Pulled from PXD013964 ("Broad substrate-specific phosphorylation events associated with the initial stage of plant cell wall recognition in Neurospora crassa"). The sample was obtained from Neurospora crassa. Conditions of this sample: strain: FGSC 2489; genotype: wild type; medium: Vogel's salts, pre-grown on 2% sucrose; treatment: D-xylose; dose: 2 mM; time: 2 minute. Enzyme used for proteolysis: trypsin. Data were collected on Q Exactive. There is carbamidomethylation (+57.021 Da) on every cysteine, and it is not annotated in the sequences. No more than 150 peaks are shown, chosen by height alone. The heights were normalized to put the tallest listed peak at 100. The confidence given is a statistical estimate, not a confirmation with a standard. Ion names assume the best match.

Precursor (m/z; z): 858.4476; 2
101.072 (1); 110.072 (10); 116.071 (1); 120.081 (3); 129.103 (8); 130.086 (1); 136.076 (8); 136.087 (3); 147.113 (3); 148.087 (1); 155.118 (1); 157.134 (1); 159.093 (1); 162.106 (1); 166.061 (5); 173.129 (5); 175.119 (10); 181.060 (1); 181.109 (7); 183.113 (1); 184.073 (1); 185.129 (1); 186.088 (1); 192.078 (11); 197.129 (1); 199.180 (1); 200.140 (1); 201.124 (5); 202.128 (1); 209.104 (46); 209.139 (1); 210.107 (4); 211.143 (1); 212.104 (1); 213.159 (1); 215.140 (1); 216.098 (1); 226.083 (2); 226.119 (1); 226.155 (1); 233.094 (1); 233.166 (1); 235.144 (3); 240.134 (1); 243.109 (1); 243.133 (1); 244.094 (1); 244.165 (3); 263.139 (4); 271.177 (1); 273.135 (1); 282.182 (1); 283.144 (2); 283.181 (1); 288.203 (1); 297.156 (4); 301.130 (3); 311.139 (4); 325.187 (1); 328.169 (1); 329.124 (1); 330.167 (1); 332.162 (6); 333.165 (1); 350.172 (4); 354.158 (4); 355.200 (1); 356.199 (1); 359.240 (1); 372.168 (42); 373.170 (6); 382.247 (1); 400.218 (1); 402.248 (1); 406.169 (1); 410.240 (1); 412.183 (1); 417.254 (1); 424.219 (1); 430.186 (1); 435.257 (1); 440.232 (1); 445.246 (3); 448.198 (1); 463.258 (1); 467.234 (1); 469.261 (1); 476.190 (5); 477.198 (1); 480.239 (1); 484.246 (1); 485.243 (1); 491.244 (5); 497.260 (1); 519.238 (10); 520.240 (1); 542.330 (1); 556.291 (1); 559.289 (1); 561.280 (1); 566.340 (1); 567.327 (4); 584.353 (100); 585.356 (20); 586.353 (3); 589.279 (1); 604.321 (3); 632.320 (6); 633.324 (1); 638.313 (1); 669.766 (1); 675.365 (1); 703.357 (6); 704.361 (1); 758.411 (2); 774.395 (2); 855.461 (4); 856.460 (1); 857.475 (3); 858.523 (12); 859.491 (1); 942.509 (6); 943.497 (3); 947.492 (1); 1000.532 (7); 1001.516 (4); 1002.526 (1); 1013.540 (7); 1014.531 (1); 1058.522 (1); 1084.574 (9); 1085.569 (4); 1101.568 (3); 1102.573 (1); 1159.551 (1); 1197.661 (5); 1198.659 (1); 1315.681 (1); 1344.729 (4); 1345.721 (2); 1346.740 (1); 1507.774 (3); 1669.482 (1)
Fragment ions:
y_1 +R 175.119
y_2 +I 288.203
y_3 +A 359.240
y_6 +PGA 584.353
y_10 942.509
y_11 +A 1013.540
y_12 +A 1084.574
y_13 +L 1197.661
y_14 +F 1344.729
b_2 +AH 209.104
b_3 +Y 372.168
b_4 +F 519.238
b_5 +L 632.320
b_6 +A 703.357
b_7 +A 774.395
y_2-NH3 271.177
y_6-NH3 567.327
b_3-H2O 354.158
a_2 181.109
a_4 491.244
a_5 604.321
a_6 675.365
int(LA-CO) 157.134
int(LA) 185.129
int(ASG) 216.098
int(PGA) 226.119
int(HY-CO) 273.135
int(YF-CO) 283.144
int(PGAA) 297.156
int(HY) 301.130
int(YF) 311.139
int(PGAAI) 410.240
int(HYF) 448.198
int(HYFL) 561.280
imm. H 110.072
imm. F 120.081
imm. Y 136.076
b_2 M+1 210.107
b_3 M+1 373.170
b_4 M+1 520.240
y_6 M+1 585.356
b_5 M+1 633.324
b_6 M+1 704.361
y_12 M+1 1085.569
y_13 M+1 1198.659
y_14 M+1 1345.721
Likeliest peptide: AHYFLAASGVDPGAAIR (99%)
Mods: none
Molecular formula: C78H118N22O22
Share of listed intensity explained: 67%
Backbone bonds with an ion: 10 of 16
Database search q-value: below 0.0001